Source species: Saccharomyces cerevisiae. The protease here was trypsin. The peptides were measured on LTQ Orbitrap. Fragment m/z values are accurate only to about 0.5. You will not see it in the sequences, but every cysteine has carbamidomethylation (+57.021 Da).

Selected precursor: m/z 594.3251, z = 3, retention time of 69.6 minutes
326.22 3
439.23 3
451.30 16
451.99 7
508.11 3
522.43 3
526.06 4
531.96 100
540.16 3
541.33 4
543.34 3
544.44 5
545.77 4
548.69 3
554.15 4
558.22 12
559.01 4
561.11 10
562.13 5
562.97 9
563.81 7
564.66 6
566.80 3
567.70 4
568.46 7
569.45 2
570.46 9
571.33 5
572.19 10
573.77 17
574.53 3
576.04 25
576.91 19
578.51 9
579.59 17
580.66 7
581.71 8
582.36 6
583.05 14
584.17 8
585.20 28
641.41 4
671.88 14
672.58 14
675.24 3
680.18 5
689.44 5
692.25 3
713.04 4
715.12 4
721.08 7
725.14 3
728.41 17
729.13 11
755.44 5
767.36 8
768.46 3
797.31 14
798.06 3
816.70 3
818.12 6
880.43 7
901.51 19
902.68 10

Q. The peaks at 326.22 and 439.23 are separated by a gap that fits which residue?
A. Difference 113.01, in line with leucine or isoleucine (L/I) (residue mass 113.08).

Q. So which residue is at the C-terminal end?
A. Lysine, symbol K.

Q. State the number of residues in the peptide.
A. The peptide has 15 residues.

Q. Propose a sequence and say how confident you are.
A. {"TSHLSLQIPDKEVWK": "confident"}

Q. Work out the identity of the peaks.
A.
561.11  y4
689.44  y5 +K
901.51  y7 +PD
451.30  y7 2+
572.19  y9 2+ +QI
671.88  y11 2+ +SL
728.41  y12 2+ +L
797.31  y13 2+ +H
531.96  y13 3+
326.22  b3 +TSH
439.23  b4 +L
767.36  b7 +SLQ
880.43  b8 +I
562.97  y9-H2O 2+
562.13  y4 13C
768.46  b7 13C
902.68  y7 13C

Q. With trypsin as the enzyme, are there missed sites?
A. Missed cleavages: 1; C-terminal to K11.

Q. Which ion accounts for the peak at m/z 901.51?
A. Peak at m/z 901.51, assigned y7: the last 7 residues (PDKEVWK), charge 1+.